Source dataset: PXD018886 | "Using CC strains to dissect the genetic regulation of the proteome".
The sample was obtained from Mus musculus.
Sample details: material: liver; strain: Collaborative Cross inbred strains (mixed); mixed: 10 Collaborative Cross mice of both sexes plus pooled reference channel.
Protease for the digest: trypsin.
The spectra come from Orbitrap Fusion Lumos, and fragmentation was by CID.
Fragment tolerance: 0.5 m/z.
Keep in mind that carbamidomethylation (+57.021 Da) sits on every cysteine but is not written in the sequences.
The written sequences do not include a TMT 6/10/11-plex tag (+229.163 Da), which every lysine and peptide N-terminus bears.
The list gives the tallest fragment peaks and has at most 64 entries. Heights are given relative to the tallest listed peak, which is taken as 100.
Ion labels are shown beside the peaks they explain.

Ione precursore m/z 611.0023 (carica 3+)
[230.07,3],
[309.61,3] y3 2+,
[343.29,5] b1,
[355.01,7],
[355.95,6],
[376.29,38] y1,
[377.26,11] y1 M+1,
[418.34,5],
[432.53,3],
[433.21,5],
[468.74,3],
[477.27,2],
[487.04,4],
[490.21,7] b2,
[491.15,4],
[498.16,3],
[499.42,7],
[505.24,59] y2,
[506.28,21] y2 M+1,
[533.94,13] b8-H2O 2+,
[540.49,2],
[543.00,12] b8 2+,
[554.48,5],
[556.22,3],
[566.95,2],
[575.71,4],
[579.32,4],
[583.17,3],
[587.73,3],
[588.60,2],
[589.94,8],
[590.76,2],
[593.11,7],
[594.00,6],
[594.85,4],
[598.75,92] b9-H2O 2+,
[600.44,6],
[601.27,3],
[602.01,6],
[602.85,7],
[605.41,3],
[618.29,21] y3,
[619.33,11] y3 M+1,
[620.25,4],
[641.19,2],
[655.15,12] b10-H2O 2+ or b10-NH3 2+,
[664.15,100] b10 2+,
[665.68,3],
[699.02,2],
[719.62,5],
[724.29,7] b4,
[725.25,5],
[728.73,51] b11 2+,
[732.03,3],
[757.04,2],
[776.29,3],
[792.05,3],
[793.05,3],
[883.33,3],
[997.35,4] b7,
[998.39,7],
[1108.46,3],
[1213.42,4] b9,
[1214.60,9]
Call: IFSFSADSELEK (secure)
PTMs: only the fixed ones; Calculated monoisotopic mass: 1829.9817 Da; Precursor mass error: +1.9 ppm; Bond coverage: 8 of 11; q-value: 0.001; Source protein: Arf-GAP with Rho-GAP domain, ANK repeat and PH domain-containing protein 1 (Arap1, Q4LDD4); Protein positions: 508-519; Observed mass: 1829.985 Da; Order not fixed by the main ion series: S3-F4, S5-D7